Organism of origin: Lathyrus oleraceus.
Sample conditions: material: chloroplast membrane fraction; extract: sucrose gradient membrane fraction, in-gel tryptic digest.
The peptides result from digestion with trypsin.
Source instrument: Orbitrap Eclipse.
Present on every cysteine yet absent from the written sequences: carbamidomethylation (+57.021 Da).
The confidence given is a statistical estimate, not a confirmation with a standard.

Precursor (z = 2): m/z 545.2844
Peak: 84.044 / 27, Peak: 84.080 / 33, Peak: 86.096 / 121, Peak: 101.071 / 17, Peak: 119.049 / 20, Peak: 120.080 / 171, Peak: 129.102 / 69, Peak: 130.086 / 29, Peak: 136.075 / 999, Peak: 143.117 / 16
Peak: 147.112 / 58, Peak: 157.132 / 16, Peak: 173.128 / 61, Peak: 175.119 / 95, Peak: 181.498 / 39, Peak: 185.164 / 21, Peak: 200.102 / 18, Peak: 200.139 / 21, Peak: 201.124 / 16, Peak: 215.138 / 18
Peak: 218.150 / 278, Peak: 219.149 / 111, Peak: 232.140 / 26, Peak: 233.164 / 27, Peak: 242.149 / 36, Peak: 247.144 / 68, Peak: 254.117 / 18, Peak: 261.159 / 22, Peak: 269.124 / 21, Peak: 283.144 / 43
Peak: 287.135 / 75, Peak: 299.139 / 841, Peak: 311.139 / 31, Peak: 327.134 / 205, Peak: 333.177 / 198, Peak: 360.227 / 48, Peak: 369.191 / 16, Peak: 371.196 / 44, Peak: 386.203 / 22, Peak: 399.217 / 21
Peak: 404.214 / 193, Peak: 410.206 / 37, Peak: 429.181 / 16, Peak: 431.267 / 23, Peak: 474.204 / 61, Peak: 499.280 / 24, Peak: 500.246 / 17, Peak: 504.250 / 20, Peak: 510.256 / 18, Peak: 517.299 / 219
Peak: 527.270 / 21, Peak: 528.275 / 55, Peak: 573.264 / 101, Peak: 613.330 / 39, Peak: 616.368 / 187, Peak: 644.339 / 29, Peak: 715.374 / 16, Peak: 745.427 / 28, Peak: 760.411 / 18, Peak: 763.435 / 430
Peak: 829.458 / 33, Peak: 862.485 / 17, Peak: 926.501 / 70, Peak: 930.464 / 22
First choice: YYFVIAN(+0.98)AK
Confidence: firm
Calculated monoisotopic mass: 1088.5542 Da; Mass error: -0.0 ppm; Matched intensity: 83%; Observed mass: 1088.554 Da; Order taken from the database: none
Matched peaks:
Peak: 84.044 / 27 unknown, Peak: 84.080 / 33 immonium K-NH3, Peak: 86.096 / 121 immonium L/I, Peak: 101.071 / 17 unknown, Peak: 119.049 / 20 unknown, Peak: 120.080 / 171 immonium F, Peak: 129.102 / 69 y1-H2O, Peak: 130.086 / 29 y1-NH3, Peak: 136.075 / 999 immonium Y, Peak: 143.117 / 16 unknown
Peak: 147.112 / 58 y1, Peak: 157.132 / 16 unknown, Peak: 173.128 / 61 unknown, Peak: 175.119 / 95 unknown, Peak: 181.498 / 39 unknown, Peak: 185.164 / 21 unknown, Peak: 200.102 / 18 unknown, Peak: 200.139 / 21 y2-H2O, Peak: 201.124 / 16 y2-NH3, Peak: 215.138 / 18 unknown
Peak: 218.150 / 278 y2, Peak: 219.149 / 111 internal FV-CO, Peak: 232.140 / 26 unknown, Peak: 233.164 / 27 unknown, Peak: 242.149 / 36 unknown, Peak: 247.144 / 68 internal FV, Peak: 254.117 / 18 unknown, Peak: 261.159 / 22 unknown, Peak: 269.124 / 21 unknown, Peak: 283.144 / 43 internal YF-CO
Peak: 287.135 / 75 unknown, Peak: 299.139 / 841 a2, Peak: 311.139 / 31 internal YF, Peak: 327.134 / 205 b2, Peak: 333.177 / 198 y3, Peak: 360.227 / 48 internal FVI, Peak: 369.191 / 16 unknown, Peak: 371.196 / 44 internal IAN(+0.98)A, Peak: 386.203 / 22 y4-H2O, Peak: 399.217 / 21 unknown
Peak: 404.214 / 193 y4, Peak: 410.206 / 37 internal YFV, Peak: 429.181 / 16 unknown, Peak: 431.267 / 23 internal FVIA, Peak: 474.204 / 61 b3, Peak: 499.280 / 24 unknown, Peak: 500.246 / 17 unknown, Peak: 504.250 / 20 unknown, Peak: 510.256 / 18 unknown, Peak: 517.299 / 219 y5
Peak: 527.270 / 21 unknown, Peak: 528.275 / 55 unknown, Peak: 573.264 / 101 b4, Peak: 613.330 / 39 unknown, Peak: 616.368 / 187 y6, Peak: 644.339 / 29 unknown, Peak: 715.374 / 16 unknown, Peak: 745.427 / 28 unknown, Peak: 760.411 / 18 unknown, Peak: 763.435 / 430 y7
Peak: 829.458 / 33 unknown, Peak: 862.485 / 17 unknown, Peak: 926.501 / 70 y8, Peak: 930.464 / 22 unknown